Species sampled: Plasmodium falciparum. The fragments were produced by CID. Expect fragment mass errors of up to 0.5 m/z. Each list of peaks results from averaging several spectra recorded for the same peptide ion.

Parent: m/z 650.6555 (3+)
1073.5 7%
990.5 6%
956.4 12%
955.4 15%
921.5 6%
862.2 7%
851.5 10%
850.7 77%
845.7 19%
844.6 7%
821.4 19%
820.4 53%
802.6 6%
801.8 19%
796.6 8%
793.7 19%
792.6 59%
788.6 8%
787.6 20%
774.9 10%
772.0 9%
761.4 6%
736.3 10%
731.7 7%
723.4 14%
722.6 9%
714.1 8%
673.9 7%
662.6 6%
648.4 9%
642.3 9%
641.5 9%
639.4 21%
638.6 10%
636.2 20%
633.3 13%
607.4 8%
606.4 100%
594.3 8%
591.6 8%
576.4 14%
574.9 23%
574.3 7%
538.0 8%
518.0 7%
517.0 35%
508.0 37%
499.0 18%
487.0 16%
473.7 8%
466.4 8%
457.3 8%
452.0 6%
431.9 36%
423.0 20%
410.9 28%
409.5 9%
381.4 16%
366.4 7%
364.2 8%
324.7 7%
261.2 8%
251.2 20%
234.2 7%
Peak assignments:
ion	m/z
y2 +NK	261.2
y5 +SVE	576.4
y6 +F	723.4
y7 +P	820.4
y7 2+	410.9
y8 +T	921.5
y14 2+	850.7
b2 +IH	251.2
b3 +L	364.2
b5 +FH	648.4
b5 2+	324.7
b6 +L	761.4
b6 2+	381.4
b7 2+ +T	431.9
b14 2+	845.7
y9-H3PO4	990.5
b7-H2O	844.6
b8-H3PO4 2+	466.4
b9-H3PO4 2+	517.0
b12-H2O 2+	722.6
b13-H2O 2+	772.0
b14-H3PO4 2+	796.6
y7 iso1	821.4
Putative peptide: IHLFHLTS[Phospho]TPFSVENK
Probability: 60%
Also possible: IHLFHLTST[Phospho]PFSVENK - 25%; IHLFHLT[Phospho]STPFSVENK - 15%